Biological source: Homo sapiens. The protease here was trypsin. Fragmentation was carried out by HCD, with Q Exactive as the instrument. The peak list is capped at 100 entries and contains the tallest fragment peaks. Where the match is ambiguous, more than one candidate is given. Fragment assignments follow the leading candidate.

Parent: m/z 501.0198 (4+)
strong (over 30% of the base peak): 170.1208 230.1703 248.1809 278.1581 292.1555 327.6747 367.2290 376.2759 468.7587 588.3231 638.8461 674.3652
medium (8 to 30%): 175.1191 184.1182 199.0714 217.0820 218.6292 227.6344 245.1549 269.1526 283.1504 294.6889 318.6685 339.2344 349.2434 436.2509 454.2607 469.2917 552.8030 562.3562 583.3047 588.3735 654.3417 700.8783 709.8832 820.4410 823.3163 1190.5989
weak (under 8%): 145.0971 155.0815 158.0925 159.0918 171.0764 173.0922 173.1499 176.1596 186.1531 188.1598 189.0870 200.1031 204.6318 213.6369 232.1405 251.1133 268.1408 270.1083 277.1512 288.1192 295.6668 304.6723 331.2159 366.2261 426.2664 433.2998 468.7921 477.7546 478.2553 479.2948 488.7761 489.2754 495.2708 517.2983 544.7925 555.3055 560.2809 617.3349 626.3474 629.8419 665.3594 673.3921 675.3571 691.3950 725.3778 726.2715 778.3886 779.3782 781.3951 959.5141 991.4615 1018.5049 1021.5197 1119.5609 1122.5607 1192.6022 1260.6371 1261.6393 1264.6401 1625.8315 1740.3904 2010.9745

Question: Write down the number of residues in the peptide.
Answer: Number of residues: 13.

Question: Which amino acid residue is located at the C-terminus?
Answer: K (lysine).

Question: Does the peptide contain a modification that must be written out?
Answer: Yes. On the peptide: a TMT 6/10/11-plex tag on the N-terminus and a TMT 6/10/11-plex tag on K13.

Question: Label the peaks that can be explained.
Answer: [(376.28, "y1 +K[+229.1629]"), (562.36, "y2 +W"), (691.40, "y3 +E"), (820.44, "y4 +E"), (488.78, "y5++ +R"), (552.80, "y6++ +Q"), (588.32, "y7++ +A"), (638.85, "y8++ +T"), (674.37, "y9++ +A"), (709.88, "y10++ +A"), (367.23, "b1 +[+229.1629]-H"), (184.12, "b1++"), (454.26, "b2 +S"), (227.63, "b2++"), (583.30, "b3 +E"), (292.16, "b3++"), (654.34, "b4 +A"), (327.67, "b4++"), (725.38, "b5 +A"), (673.39, "y3-H2O"), (959.51, "y5-NH3"), (629.84, "y8-H2O++"), (665.36, "y9-H2O++"), (700.88, "y10-H2O++"), (436.25, "b2-H2O"), (218.63, "b2-H2O++"), (283.15, "b3-H2O++"), (318.67, "b4-H2O++"), (339.23, "a1"), (426.27, "a2"), (555.31, "a3"), (626.35, "a4"), (145.10, "int. AT-CO"), (155.08, "int. AT-H2O"), (173.09, "int. AT"), (189.09, "int. SE-CO"), (199.07, "int. SE-H2O"), (200.10, "int. AQ"), (217.08, "int. SE"), (270.11, "int. SEA-H2O"), (288.12, "int. SEA"), (159.09, "immonium W"), (230.17, "whole tag"), (489.28, "y5++ 13C")]

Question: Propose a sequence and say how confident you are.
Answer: [+229.1629]-HSEAATAQREEWK[+229.1629] (prob. 99%)

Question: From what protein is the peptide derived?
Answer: Heterogeneous nuclear ribonucleoprotein D0 (HNRNPD, Q14103), residues 86 to 98.